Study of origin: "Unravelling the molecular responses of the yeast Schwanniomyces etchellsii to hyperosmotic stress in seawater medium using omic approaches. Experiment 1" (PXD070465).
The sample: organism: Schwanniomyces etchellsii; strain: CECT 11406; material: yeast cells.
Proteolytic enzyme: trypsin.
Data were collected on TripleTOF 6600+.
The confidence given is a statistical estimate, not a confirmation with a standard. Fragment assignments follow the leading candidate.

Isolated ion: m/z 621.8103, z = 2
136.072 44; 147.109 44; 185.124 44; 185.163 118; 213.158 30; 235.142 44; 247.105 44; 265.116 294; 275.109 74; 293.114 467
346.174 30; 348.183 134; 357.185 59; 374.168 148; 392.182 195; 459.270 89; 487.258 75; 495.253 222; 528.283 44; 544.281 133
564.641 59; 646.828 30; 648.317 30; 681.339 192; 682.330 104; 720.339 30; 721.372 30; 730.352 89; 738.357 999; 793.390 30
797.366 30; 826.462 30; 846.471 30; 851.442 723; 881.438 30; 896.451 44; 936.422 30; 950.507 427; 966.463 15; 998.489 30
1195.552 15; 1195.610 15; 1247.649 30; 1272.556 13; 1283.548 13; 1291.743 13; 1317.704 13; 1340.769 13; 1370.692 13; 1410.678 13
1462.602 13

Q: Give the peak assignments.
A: 348.183 = y4+, 495.253 = y5+, 681.339 = y6+, 738.357 = y7+, 851.442 = y8+, 950.507 = y9+, 293.114 = b2+, 392.182 = b3+, 720.339 = y7-H2O+, 374.168 = b3-H2O+, 487.258 = b4-H2O+, 544.281 = b5-H2O+, 730.352 = b6-H2O+, 265.116 = a2+, 185.163 = internal VL-CO, 213.158 = internal VL

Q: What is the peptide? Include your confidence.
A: EYVLGWFGSGK, secure, 99%

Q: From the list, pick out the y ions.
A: y4, y5, y6, y7, y8 and y9.